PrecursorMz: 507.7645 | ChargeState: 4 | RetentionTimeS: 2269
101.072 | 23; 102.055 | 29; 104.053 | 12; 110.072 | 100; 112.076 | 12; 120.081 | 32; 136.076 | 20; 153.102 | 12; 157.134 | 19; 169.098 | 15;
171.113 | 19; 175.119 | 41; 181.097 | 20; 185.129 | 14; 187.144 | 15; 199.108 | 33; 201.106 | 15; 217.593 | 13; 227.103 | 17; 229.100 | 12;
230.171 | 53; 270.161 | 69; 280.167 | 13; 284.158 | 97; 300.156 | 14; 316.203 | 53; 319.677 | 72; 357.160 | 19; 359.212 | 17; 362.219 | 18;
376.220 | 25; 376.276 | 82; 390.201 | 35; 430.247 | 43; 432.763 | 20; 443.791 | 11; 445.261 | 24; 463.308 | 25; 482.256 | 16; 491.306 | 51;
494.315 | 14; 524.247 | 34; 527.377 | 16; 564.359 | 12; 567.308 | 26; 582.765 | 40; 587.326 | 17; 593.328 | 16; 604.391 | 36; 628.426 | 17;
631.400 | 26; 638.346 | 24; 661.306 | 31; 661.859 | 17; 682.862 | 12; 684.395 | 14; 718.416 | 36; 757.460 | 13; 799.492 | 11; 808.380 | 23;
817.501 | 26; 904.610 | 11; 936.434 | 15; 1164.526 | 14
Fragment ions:
mz,ion
175.119,y1+ +R
524.247,y4+ +SFD
661.306,y5+ +H
808.380,y6+ +F
936.434,y7+ +Q
1164.526,y9+ +PM
582.765,y9++
359.212,b1+ +[TMT6plex]-E
430.247,b2+ +A
567.308,b3+ +H
284.158,b3++
638.346,b4+ +A
319.677,b4++
376.220,b5++ +I
432.763,b6++ +L
357.160,internal-PMQ
101.072,Q immonium
102.055,E immonium
104.053,M immonium
110.072,H immonium
120.081,F immonium
230.171,tag ion
Peptide call: [TMT6plex]-EAHAILPMQFHSFDR 99%
Elemental formula: C89[13C]4H139N24[15N]O24S | Precursor error: +1.9 ppm | Matched intensity: 46% | Cleavages seen: 11 of 14 | From protein: Neurobeachin (Nbea, A0A8I6AP41) | Location: 1764-1778 | Organism: Rattus norvegicus | Observed mass: 2027.029 Da

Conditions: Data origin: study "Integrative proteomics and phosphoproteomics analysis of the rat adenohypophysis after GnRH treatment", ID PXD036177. The sample under study is from Rattus norvegicus. Experimental condition: material: adenohypophysis; multiplexed conditions: negative control and GnRH (gonadorelin) treated. Protease: trypsin. Setup: Q Exactive HF, HCD.